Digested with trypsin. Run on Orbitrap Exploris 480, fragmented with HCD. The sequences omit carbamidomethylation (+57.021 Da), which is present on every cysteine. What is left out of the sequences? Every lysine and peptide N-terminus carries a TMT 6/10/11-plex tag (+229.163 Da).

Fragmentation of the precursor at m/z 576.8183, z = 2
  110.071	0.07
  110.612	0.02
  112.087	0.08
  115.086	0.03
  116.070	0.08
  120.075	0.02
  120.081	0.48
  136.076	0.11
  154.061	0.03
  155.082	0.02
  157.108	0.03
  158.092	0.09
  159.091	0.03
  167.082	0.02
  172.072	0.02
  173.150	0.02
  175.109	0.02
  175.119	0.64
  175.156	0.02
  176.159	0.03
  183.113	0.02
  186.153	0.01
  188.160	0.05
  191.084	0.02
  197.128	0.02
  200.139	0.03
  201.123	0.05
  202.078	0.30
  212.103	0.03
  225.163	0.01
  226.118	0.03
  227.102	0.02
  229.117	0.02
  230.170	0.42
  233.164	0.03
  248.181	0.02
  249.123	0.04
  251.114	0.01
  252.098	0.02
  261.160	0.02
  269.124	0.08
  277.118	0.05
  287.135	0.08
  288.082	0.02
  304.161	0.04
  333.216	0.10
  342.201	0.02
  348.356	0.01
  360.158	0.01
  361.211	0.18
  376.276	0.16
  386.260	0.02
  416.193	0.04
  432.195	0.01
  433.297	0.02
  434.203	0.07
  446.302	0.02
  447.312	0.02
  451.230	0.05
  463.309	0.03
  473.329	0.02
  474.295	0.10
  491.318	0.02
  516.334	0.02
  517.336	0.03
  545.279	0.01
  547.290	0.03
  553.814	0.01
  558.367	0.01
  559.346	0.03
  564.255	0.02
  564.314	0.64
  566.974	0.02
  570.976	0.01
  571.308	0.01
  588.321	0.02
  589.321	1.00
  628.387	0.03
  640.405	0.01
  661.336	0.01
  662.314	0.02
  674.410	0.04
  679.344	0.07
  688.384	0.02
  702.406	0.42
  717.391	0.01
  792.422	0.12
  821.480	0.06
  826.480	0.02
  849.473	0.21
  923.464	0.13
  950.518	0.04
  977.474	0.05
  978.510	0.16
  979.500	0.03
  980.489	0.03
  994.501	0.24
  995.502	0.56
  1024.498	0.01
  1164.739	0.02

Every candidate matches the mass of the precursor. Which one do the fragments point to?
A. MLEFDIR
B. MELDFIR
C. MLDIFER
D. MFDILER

Choice C, MLDIFER. The matched b and y ions number 6 for A, 4 for B, 12 for C and 6 for D.

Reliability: confident
Annotated peaks:
- 589.321: b3
- 175.119: y1
- 564.314: y4
- 120.081: imm F
- 230.170: tag ion
- 702.406: b4
- 849.473: b5
- 361.211: b1
- 978.510: b6
- 792.422: y6
- 474.295: b2
- 333.216: a1
- 158.092: y1-NH3
- 112.087: imm R-NH3
- 287.135: y2-NH3
- 434.203: y3-NH3
- 679.344: y5
- 821.480: a5
- 451.230: y3
- 201.123: internal LD-CO
- 277.118: internal FE
- 249.123: internal FE-CO
- 304.161: y2
- 674.410: a4
- 950.518: a6
- 233.164: internal IF-CO
- 157.108: y1-H2O
- 547.290: y4-NH3
- 261.160: internal IF
- 229.117: internal LD
- 662.314: y5-NH3
- 446.302: a2
- 342.201: internal LDI
- 571.308: b3-H2O
- 661.336: y5-H2O